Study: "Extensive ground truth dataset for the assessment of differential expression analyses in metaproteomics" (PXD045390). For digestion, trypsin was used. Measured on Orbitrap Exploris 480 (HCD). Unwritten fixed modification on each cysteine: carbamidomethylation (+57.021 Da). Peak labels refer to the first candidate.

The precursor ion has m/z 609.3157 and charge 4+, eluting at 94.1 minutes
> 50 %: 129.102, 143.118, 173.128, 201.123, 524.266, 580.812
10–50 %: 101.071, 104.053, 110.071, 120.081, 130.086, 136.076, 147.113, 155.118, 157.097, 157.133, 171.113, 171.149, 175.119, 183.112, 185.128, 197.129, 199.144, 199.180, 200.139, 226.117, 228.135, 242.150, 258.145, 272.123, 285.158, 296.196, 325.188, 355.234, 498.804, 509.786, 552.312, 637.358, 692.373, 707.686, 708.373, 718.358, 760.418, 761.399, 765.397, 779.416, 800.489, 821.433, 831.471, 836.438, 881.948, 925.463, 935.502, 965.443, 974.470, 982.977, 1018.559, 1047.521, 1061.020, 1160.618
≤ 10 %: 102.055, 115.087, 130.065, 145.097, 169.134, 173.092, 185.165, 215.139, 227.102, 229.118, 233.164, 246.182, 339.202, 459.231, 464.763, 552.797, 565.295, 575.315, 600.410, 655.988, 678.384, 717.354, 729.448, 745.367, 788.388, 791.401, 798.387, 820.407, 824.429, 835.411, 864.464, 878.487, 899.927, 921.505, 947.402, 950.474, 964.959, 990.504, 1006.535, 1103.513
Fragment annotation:
m/z 101.07: immonium Q
m/z 104.05: immonium M
m/z 110.07: immonium H
m/z 129.10: y1-H2O
m/z 130.09: y1-NH3
m/z 147.11: y1
m/z 173.13: a2
m/z 183.11: b2-H2O
m/z 201.12: b2
m/z 246.18: y2
m/z 258.15: int(SIG)
m/z 272.12: int(GVD)
m/z 296.20: b3-H2O
m/z 509.79: y10²⁺
m/z 565.30: y5
m/z 678.38: y6
m/z 707.69: y20³⁺
m/z 824.43: y15²⁺
m/z 881.95: y16²⁺
m/z 921.51: y9
m/z 925.46: y17²⁺
m/z 974.47: y18-NH3²⁺
m/z 982.98: y18²⁺
m/z 1018.56: y10
m/z 1061.02: y20²⁺
Proposed peptide: LSIGVDSN[Deamidated]QNHLHPGSVLTSMVK [80%]; LSIGVDSNQN[Deamidated]HLHPGSVLTSMVK [10%]
Same sequence; the site is what is uncertain.
Measured neutral mass: 2433.234 Da